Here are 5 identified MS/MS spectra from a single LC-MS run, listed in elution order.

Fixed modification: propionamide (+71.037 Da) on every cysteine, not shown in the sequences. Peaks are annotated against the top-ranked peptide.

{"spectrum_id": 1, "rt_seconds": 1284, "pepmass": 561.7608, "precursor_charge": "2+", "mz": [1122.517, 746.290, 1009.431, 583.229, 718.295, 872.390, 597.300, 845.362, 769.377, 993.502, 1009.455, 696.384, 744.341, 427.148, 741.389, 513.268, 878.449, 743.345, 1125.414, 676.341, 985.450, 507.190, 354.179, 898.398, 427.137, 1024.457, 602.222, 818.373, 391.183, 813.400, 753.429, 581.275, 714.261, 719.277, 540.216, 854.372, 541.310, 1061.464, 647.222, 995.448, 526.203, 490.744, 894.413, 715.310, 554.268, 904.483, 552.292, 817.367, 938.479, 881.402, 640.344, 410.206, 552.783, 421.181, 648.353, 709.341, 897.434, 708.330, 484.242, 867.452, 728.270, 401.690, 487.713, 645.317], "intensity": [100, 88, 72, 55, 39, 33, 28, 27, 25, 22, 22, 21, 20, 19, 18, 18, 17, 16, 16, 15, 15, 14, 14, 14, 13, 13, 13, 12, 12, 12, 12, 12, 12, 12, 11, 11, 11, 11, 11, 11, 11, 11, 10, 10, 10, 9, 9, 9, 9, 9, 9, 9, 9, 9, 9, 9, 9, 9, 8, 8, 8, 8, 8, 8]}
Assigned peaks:
597.300 y(5)
696.384 y(6)
985.450 y(8)
427.137 b(3)
526.203 b(4)
583.229 b(5)
746.290 b(6)
845.362 b(7)
728.270 b(6)-18
718.295 a(6)
817.367 a(7)
Sequence: HDCVGYVMK
P(correct): 99%
Elemental formula: C48H75N13O14S2 | Error: +6.5 ppm | Explained intensity: 28% | Protein: Ubiquitin carboxyl-terminal hydrolase 11 (USP11, P51784) | Location: 767-775

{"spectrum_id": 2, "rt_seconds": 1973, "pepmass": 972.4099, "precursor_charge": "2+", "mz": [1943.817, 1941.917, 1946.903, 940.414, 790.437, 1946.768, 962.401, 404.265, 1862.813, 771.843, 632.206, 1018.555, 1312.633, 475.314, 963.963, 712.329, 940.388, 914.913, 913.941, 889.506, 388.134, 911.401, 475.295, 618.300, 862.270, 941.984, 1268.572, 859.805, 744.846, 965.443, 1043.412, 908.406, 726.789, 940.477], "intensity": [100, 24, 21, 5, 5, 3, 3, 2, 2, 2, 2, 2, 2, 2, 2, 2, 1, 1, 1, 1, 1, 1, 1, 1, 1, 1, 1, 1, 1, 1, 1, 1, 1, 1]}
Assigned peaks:
404.265 y(3)
475.295 y(4)
790.437 y(7)
889.506 y(8)
1018.555 y(9)
1312.633 y(11)
914.913 y(15)^2
632.206 b(5)
712.329 y(12)-18^2
940.414 precursor-64^2
1943.817 precursor
Sequence: DEEEEM[+15.9949]M[+15.9949]EVSLDATKR
P(correct): 90%
Elemental formula: C76H126N20O35S2 | Error: -4.3 ppm | Explained intensity: 62% | Protein: Tenascin-R (TNR, Q92752) | Location: 812-827

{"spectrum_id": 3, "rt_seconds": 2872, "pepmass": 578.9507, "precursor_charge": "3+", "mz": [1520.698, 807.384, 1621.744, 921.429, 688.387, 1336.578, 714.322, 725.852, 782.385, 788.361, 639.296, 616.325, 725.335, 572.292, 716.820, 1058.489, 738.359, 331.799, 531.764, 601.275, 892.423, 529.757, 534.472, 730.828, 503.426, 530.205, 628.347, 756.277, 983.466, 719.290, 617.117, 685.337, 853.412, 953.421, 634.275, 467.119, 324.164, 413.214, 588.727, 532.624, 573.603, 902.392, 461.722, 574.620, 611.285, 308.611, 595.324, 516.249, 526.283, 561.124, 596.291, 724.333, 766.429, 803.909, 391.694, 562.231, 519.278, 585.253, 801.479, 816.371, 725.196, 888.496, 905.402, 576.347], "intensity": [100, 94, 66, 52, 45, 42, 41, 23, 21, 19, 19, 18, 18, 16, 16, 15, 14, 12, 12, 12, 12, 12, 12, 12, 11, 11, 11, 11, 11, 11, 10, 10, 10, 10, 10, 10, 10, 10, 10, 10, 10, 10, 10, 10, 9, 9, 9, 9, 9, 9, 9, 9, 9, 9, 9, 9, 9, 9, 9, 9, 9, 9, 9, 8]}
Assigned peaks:
639.296 y(5)
807.384 y(7)
921.429 y(8)
1058.489 y(9)
611.285 y(10)^2
1336.578 y(11)
725.335 y(12)^2
1520.698 y(13)
1621.744 y(14)
716.820 y(12)-17^2
Sequence: LTALDYHNPAGFNCK
P(correct): 99%
Elemental formula: C77H115N21O23S | Error: +6.2 ppm | Explained intensity: 40% | Protein: RNA transcription, translation and transport factor protein (RTRAF, Q9Y224) | Location: 6-20

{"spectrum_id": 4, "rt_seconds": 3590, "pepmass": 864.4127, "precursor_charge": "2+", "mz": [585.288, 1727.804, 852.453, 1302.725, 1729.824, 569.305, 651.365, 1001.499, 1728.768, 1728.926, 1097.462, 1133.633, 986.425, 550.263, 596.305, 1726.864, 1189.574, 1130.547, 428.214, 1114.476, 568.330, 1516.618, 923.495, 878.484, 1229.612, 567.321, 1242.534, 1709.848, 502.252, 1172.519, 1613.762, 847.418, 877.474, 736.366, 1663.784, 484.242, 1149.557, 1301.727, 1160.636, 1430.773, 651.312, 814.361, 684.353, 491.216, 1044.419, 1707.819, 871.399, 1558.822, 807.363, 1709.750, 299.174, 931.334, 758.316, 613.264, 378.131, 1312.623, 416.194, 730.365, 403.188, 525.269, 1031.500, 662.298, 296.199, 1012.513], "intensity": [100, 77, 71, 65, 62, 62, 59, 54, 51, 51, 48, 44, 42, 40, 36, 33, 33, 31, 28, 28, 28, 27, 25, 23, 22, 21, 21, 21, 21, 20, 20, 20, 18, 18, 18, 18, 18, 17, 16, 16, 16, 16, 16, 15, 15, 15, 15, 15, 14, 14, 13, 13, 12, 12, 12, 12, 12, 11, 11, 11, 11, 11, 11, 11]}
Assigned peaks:
736.366 y(6)
1149.557 y(10)
1312.623 y(11)
1613.762 y(14)
416.194 b(4)
807.363 b(7)
1727.804 precursor
Sequence: NPGFYVEANPM[+15.9949]PTFK
P(correct): 90%
Elemental formula: C80H114N18O23S | Error: +4.8 ppm | Explained intensity: 10% | Protein: 1-phosphatidylinositol 4,5-bisphosphate phosphodiesterase gamma-1 (PLCG1, P19174) | Location: 779-793

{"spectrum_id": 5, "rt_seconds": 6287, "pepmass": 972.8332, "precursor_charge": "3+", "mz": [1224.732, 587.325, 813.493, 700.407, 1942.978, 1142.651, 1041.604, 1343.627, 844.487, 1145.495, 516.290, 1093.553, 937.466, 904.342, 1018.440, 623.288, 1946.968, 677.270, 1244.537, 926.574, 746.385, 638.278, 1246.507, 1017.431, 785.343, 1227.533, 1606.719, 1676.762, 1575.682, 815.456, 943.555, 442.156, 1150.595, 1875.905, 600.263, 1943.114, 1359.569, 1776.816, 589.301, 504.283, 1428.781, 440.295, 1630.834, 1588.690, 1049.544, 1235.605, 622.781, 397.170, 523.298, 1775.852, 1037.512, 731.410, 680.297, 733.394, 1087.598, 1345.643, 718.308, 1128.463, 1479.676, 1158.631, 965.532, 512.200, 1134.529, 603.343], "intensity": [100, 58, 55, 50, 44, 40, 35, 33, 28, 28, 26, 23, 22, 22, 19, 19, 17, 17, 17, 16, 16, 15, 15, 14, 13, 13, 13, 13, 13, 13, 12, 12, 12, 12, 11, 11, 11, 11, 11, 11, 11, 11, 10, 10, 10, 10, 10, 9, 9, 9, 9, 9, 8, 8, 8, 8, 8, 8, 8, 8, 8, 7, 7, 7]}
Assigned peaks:
603.343 y(5)
731.410 y(6)
844.487 y(7)
943.555 y(8)
1224.732 y(11)
442.156 b(4)
638.278 b(6)
785.343 b(7)
1246.507 b(11)
1359.569 b(12)
1575.682 b(14)-18
Sequence: DDPNPVFNEAM[+15.9949]IFSVPAIVLQDLSLR
P(correct): 90%
Elemental formula: C131H206N32O41S | Error: +1.3 ppm | Explained intensity: 21% | Protein: Synaptotagmin-12 (SYT12, Q8IV01) | Location: 344-369

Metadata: The sample analysed here came from Homo sapiens. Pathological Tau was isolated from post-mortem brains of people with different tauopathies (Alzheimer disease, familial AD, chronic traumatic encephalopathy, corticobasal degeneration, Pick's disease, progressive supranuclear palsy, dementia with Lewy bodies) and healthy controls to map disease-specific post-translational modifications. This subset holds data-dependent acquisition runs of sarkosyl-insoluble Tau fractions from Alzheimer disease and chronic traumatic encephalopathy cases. Experimental condition: material: cerebral cortex; clinical group: chronic traumatic encephalopathy; extract: sarkosyl-insoluble fraction. Proteolysis: trypsin. Mass spectrometer: timsTOF Pro.